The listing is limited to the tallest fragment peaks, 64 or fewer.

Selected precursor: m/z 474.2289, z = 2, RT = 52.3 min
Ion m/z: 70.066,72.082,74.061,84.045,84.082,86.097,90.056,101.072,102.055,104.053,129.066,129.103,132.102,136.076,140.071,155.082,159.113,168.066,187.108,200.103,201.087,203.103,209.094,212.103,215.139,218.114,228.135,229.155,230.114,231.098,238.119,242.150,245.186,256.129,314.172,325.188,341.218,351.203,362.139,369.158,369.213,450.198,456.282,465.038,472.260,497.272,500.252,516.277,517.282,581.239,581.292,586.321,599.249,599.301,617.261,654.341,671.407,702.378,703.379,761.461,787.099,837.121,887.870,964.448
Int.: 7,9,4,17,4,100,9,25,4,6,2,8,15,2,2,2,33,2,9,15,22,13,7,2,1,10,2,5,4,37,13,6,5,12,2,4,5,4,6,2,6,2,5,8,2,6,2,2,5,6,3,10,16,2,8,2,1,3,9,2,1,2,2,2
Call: TEMPGTLQA (99%)
Modified residues: none
Molecular formula: C39H66N10O15S
Monoisotopic mass: 946.4430 Da
Precursor error: +0.3 ppm
From protein: Spectrin beta chain, non-erythrocytic 2 (SPTBN2, O15020)
Residues: 1198-1206
Taxon: Homo sapiens
Neutral mass: 946.443 Da
Stretches of unproven order: T1-E2, P4-T6
Fragment assignments:
70.066: P immonium
74.061: a(1)+
84.045: E-H2O immonium
86.097: L/I immonium
90.056: y(1)+
101.072: Q immonium
102.055: E immonium
104.053: M immonium
155.082: int PG
200.103: y(2)-H2O+
201.087: y(2)-NH3+
203.103: a(2)+
215.139: int TL
218.114: y(2)+
231.098: b(2)+
238.119: int PGT-H2O
242.150: int LQ
256.129: int PGT
314.172: y(3)-NH3+
362.139: b(3)+
369.213: int PGTL
497.272: int PGTLQ
586.321: y(6)+
599.249: b(6)-H2O+
617.261: b(6)+

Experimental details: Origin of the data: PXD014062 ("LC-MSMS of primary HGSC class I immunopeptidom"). The sample was obtained from Homo sapiens. Tumor homogenized in CHAPS lysis buffer; MHC class I peptides immunoprecipitated with W6/32 antibody beads, dried; nano-LC C18 56-min gradient on Q Exactive HF, data-dependent top-20 MS/MS. Sample details: material: ovarian tumor tissue; clinical group: high-grade serous ovarian carcinoma; extract: MHC class I immunoprecipitated peptides (W6/32). There was no protease digestion in this experiment. Run on Q Exactive HF.